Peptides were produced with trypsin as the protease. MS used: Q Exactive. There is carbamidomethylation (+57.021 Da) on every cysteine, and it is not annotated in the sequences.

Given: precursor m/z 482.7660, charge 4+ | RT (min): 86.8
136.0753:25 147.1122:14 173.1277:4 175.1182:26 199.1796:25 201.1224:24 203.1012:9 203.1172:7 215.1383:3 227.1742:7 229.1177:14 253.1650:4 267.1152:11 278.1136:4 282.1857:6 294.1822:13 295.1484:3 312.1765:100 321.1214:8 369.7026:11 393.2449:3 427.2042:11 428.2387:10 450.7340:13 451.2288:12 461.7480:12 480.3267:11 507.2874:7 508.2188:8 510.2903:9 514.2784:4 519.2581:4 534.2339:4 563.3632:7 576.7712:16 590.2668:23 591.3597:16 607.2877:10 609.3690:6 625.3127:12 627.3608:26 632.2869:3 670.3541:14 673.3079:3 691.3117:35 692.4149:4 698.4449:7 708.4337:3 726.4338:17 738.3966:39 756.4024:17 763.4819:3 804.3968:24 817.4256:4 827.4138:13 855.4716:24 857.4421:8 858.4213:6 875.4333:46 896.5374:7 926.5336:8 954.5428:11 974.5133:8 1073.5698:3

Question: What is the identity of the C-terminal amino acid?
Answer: It is arginine (R).

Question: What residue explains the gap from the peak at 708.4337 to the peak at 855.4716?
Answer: gap=147.0379; residue=methionine (M) with oxidation; residue mass=147.0354

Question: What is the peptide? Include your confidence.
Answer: VEIRPIM[+15.9949]VVALTYDHR
Assignment confidence: high

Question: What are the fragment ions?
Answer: Imm-Y = 136.0753; y1 = 175.1182; a2 = 201.1224; int LT = 215.1383; b2 = 229.1177; y2-17 = 295.1484; y2 = 312.1765; y3 = 427.2042; b7^2+ = 428.2387; int IRPI = 480.3267; int RPIM[+15.9949] = 514.2784; y4 = 590.2668; y5-18 = 673.3079; y5 = 691.3117; b6 = 708.4337; y6 = 804.3968; b7 = 855.4716; y7 = 875.4333; b8 = 954.5428; y9 = 1073.5698

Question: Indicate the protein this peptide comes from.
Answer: Dihydrolipoyllysine-residue succinyltransferase component of 2-oxoglutarate dehydrogenase complex, mitochondrial (MEDL_41700, A0A8S3TBG8), residues 425 to 440.

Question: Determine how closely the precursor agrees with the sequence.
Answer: With a calculated m/z of 482.7660, the error comes to 0.0 ppm.